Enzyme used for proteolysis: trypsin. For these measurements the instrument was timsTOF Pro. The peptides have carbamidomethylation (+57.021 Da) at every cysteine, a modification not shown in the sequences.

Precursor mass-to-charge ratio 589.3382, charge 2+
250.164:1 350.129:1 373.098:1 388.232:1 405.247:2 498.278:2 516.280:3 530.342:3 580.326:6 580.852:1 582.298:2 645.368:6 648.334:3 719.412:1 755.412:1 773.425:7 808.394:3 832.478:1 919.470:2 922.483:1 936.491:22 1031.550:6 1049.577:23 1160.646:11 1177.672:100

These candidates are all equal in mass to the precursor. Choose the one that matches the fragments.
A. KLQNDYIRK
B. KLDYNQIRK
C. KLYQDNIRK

Answer: C, KLYQDNIRK. Matched fragment ions of the b and y series: 4 for A, 4 for B and 9 for C.

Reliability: high, 99%
Annotated peaks:
405.247,b3
516.280,b8++
530.342,y4
580.326,precursor-H2O++
645.368,y5
648.334,b5
755.412,y6-H2O
773.425,y6
919.470,y7-NH3
936.491,y7
1031.550,b8
1049.577,y8
1177.672,precursor